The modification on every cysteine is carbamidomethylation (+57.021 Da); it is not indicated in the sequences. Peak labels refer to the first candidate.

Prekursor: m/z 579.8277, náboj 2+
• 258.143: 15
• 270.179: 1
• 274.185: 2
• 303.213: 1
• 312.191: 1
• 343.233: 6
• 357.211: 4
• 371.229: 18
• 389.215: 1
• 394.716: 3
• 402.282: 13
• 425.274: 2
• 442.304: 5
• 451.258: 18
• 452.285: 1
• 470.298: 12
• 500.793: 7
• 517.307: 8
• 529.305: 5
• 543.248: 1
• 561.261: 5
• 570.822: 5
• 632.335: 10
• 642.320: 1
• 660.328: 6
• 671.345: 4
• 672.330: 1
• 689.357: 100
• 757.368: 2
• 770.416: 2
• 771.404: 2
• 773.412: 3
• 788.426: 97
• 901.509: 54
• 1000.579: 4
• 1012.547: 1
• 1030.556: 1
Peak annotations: 303.213 (y(2)), 402.282 (y(3)), 517.307 (y(4)), 632.335 (y(5)), 689.357 (y(6)), 788.426 (y(7)), 394.716 (y(7)++), 901.509 (y(8)), 451.258 (y(8)++), 1000.579 (y(9)), 500.793 (y(9)++), 529.305 (y(10)++), 258.143 (b(3)), 371.229 (b(4)), 470.298 (b(5)), 757.368 (b(8)), 1012.547 (b(10)), 671.345 (y(6)-H2O), 672.330 (y(6)-NH3), 770.416 (y(7)-H2O), 771.404 (y(7)-NH3), 452.285 (b(5)-H2O), 343.233 (a(4)), 442.304 (a(5)), 570.822 (prec-H2O++), 270.179 (internal GVI)
Top hit: TGVIVGDDVRK, probability 0.99
Elemental formula: C49H87N15O17
Calculated mass: 1157.6404 Da
Matched intensity: 93%
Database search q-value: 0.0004
Precursor neutral mass: 1157.641 Da
Order taken from the database: none

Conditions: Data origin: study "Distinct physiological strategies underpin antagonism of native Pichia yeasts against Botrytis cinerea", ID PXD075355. The study's record names Pichia kudriavzevii and Pichia kluyveri. The study examines the physiological strategies by which native Pichia yeasts antagonise the grey mould fungus Botrytis cinerea. Proteomes of Pichia kluyveri and Pichia kudriavzevii grown in mono-culture were profiled by label-free proteomics; only one run per species is deposited here. Tryptic peptides (200 ng) separated on nanoElute C18 column with 20-min gradient; timsTOF Pro 2, DDA-PASEF, m/z 100–1700, label-free; identification with PEAKS. Experimental condition: material: cells from culture; treatment: mono-culture. Cleaved with trypsin. The mass spectrometer was timsTOF Pro.